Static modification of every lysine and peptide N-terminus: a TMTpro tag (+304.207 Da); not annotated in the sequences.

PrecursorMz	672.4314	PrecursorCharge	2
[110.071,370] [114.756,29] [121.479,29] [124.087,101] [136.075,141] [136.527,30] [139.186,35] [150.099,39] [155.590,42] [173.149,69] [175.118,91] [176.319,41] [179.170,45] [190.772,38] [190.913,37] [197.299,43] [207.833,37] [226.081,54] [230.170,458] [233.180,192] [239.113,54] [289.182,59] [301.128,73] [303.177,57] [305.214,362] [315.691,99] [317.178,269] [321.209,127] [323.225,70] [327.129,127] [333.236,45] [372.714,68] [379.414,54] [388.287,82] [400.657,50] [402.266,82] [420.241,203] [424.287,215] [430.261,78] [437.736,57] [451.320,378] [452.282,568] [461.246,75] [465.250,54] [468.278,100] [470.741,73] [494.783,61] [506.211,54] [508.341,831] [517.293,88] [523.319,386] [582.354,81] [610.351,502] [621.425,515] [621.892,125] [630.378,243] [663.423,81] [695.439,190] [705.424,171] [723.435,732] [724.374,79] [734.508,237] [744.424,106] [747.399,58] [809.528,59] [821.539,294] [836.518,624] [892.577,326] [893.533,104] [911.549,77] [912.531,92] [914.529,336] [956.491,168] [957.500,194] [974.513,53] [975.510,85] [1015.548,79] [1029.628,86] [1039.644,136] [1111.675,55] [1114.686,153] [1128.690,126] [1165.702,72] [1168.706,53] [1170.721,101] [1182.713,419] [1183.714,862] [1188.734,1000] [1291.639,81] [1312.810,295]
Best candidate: FASLIGK
Estimated probability: 0.98
Calculated monoisotopic mass: 1342.8470 Da | Mass error: +1.0 ppm | Organism: Mus musculus | Observed mass: 1342.848 Da
Fragment annotation:
* 508.341 = y2
* 723.435 = b4
* 836.518 = b5
* 452.282 = b1
* 621.425 = y3
* 610.351 = b3
* 523.319 = b2
* 451.320 = y1
* 305.214 = whole tag
* 892.577 = y6
* 821.539 = y5
* 734.508 = y4
* 424.287 = a1
* 695.439 = a4
* 705.424 = b4-18
* 893.533 = b6
* 402.266 = y5-18^2
* 582.354 = a3
* 663.423 = p-18^2

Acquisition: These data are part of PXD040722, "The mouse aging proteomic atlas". Derived from Mus musculus. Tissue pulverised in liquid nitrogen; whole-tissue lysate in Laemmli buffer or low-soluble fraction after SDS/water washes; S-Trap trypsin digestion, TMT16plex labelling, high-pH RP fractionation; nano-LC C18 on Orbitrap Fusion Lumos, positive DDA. Protein cleavage by trypsin. Instrument for these spectra: Orbitrap Fusion Lumos.